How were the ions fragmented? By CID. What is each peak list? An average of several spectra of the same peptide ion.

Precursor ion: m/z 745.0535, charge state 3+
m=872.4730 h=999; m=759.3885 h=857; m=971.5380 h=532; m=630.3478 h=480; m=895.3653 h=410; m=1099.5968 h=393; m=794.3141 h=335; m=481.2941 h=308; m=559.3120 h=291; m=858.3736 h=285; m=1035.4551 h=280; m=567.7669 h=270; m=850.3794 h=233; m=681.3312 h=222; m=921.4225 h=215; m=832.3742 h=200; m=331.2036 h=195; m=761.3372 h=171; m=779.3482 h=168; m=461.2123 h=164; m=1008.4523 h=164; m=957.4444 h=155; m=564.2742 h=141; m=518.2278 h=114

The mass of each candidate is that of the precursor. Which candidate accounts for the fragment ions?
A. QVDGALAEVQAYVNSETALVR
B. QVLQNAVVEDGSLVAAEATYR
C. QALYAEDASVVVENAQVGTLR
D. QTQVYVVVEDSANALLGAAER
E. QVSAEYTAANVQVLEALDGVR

Candidate E, QVSAEYTAANVQVLEALDGVR.

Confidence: 99%
Annotated peaks: y3 at 331.2036 | y5 at 559.3120 | y6 at 630.3478 | y7 at 759.3885 | b7-18 at 761.3372 | b7 at 779.3482 | b8-18 at 832.3742 | b8 at 850.3794 | y8 at 872.4730 | b9 at 921.4225 | y9 at 971.5380 | b10 at 1035.4551 | y10 at 1099.5968